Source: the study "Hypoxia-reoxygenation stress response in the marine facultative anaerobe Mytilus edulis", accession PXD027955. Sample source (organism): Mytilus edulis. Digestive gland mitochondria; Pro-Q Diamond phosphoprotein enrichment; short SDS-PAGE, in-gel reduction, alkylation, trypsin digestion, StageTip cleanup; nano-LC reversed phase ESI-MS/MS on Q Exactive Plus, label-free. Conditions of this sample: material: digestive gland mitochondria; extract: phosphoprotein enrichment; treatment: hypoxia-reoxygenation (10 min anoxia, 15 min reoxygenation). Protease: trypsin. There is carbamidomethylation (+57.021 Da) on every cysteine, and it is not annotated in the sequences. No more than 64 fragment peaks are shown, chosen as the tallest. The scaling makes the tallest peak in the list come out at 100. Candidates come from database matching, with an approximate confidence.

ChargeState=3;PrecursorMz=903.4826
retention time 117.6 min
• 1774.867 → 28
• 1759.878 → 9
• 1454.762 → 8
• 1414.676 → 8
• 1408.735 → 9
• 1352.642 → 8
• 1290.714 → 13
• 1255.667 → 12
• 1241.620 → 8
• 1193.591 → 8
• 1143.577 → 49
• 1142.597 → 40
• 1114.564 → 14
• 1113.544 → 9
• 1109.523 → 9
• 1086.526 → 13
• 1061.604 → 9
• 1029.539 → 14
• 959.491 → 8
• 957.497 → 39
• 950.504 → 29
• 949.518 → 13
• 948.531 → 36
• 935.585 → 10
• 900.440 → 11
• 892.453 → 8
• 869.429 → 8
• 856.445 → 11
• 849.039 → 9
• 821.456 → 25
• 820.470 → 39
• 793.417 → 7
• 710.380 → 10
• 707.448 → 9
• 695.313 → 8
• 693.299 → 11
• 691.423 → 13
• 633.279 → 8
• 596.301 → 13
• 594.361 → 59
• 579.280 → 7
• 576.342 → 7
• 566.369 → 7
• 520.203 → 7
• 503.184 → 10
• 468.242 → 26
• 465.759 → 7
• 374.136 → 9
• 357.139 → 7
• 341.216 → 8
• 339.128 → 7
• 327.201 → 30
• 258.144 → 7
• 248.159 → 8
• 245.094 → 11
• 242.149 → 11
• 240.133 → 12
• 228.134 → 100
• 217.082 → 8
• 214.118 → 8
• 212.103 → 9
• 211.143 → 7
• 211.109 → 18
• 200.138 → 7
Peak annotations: b2 = 228.134 | internal PTKPGI = 594.361 | y10 = 1142.597 | y8 = 957.497 | internal PTK = 327.201 | y16 = 1774.867 | y4 = 468.242 | b2-NH3 = 211.109 | b13 = 1290.714 | y5 = 596.301 | y11 = 1255.667 | y7 = 856.445 | y2 = 248.159 | b3 = 341.216 | internal PGSDY = 520.203 | y5-NH3 = 579.280 | a2 = 200.138 | internal PGSD = 357.139
Rank 1: VQIPTKPGIPGSDYINATFLQGYTK
Match confidence: 90%
Mods: none
Chemical formula: C125H194N30O37
Calculated mass: 2707.4221 Da
Precursor mass error: +1.4 ppm
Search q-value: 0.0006
Species: Mytilus edulis
Stretches of unproven order: V1-Q2, P4-I9, P10-D13, N16-A17, F19-L20, G22-Y23, T24-K25